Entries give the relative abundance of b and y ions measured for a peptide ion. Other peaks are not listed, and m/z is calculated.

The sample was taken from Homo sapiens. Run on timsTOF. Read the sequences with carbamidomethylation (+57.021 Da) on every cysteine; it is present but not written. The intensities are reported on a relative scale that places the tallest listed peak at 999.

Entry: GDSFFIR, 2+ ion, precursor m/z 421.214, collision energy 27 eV
288.203 = 921 y2
435.271 = 804 y3
582.340 = 999 y4
669.372 = 869 y5
784.399 = 895 y6

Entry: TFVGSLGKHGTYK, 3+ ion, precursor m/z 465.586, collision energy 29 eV
249.123 = 518 b2
405.213 = 505 b4
452.256 = 696 y8^2+
464.256 = 958 b9^2+
492.245 = 999 b5
524.283 = 559 y10^2+
543.291 = 404 b11^2+
662.351 = 619 b7
903.505 = 268 y8
990.537 = 464 y9

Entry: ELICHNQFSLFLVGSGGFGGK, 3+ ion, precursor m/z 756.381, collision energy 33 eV
261.156 = 545 y3
513.274 = 999 y11^2+
522.267 = 312 y6
565.258 = 595 b9^2+
609.299 = 588 y7
621.800 = 468 b10^2+
666.321 = 886 y8
695.335 = 517 b11^2+
751.877 = 673 b12^2+
765.389 = 758 y9
801.411 = 411 b13^2+
829.922 = 425 b14^2+
878.473 = 432 y10
895.409 = 71 b7
956.462 = 354 y18^2+
1013.004 = 453 y19^2+
1025.542 = 354 y11
1042.477 = 269 b8
1129.510 = 227 b9
1242.594 = 163 b10
1389.662 = 255 b11

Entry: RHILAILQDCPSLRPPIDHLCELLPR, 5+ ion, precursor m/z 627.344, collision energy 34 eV
260.671 = 930 b4^2+
296.190 = 860 b5^2+
352.732 = 886 b6^2+
385.256 = 704 y3
407.251 = 599 b3
498.340 = 182 y4
520.335 = 721 b4
591.373 = 764 b5
627.382 = 530 y5
681.864 = 278 y11^2+
704.457 = 712 b6
730.390 = 721 y12^2+
787.413 = 295 y6
808.440 = 669 y13^2+
817.541 = 556 b7
900.497 = 478 y7
908.499 = 287 y15^2+
957.025 = 582 y16^2+
1037.040 = 999 y17^2+
1037.556 = 495 y8
1048.575 = 434 b18^2+
1158.583 = 912 y19^2+
1215.125 = 678 y20^2+

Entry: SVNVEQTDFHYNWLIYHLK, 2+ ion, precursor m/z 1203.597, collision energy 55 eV
301.151 = 298 b3
397.256 = 96 y3
560.319 = 999 y4
786.487 = 298 y6
1086.609 = 510 y8

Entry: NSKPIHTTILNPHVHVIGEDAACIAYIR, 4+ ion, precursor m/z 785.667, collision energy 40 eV
288.203 = 453 y2
440.238 = 633 b8^2+
451.266 = 295 y3
496.780 = 442 b9^2+
522.303 = 557 y4
540.314 = 404 b5
591.285 = 284 y10^2+
610.343 = 535 b11^2+
635.388 = 535 y5
776.933 = 999 b14^2+
778.421 = 109 b7
794.401 = 279 y14^2+
795.418 = 530 y6
845.463 = 404 b15^2+
866.455 = 284 y7
894.997 = 328 b16^2+
912.465 = 906 y16^2+
937.492 = 322 y8
1052.519 = 115 y9
1074.555 = 480 y19^2+
1173.122 = 333 b22^2+
1181.562 = 251 y10
1219.679 = 317 b11
1238.583 = 317 y11

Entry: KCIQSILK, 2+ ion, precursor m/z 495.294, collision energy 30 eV
289.133 = 999 b2
402.217 = 215 b3
460.313 = 548 y4
530.276 = 401 b4
588.372 = 881 y5
617.308 = 823 b5
701.456 = 607 y6
730.392 = 989 b6
843.476 = 411 b7
861.486 = 989 y7

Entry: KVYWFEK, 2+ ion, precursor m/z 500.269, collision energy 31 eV
276.155 = 261 y2
391.234 = 118 b3
423.224 = 689 y3
577.313 = 360 b4
609.303 = 496 y4
724.382 = 118 b5
772.366 = 999 y5
853.424 = 794 b6
871.435 = 571 y6

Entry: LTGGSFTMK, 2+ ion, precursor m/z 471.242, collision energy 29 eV
379.201 = 551 y3
526.269 = 904 y4
563.282 = 409 b6
613.301 = 999 y5
670.323 = 456 y6
727.344 = 393 y7
828.392 = 511 y8